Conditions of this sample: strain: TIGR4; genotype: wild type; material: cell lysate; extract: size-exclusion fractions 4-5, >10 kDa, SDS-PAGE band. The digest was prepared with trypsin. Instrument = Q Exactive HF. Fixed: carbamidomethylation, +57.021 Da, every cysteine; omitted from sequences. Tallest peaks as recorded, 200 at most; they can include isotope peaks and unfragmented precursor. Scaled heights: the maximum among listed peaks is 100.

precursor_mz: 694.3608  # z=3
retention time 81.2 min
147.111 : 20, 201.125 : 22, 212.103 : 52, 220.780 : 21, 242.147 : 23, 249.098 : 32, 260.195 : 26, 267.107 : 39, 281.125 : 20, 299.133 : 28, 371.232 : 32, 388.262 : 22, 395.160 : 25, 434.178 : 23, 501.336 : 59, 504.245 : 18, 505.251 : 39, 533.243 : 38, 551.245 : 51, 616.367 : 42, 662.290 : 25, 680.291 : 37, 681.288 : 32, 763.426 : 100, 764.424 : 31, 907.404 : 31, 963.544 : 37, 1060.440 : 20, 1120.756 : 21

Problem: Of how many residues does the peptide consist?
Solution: 18 residues long.

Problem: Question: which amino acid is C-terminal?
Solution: Lysine, i.e. K.

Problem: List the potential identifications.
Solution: {"EHQGVEINPNSIFDIQIK": "secure, 99%"}

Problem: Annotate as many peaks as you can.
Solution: y1 147.111, int. NP 212.103, int. IQ 242.147, b2-H2O 249.098, y2 260.195, b2 267.107, int. PNS-H2O 281.125, int. PNS 299.133, y3-NH3 371.232, b3 395.160, b4-H2O 434.178, y4 501.336, int. FDIQ 504.245, b5-H2O 533.243, b10-NH3++ 551.245, y5 616.367, b6-H2O 662.290, b6 680.291, b6 isotope 681.288, y6 763.426, y6 isotope 764.424, b8 907.404, y8 963.544

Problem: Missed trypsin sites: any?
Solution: No missed sites.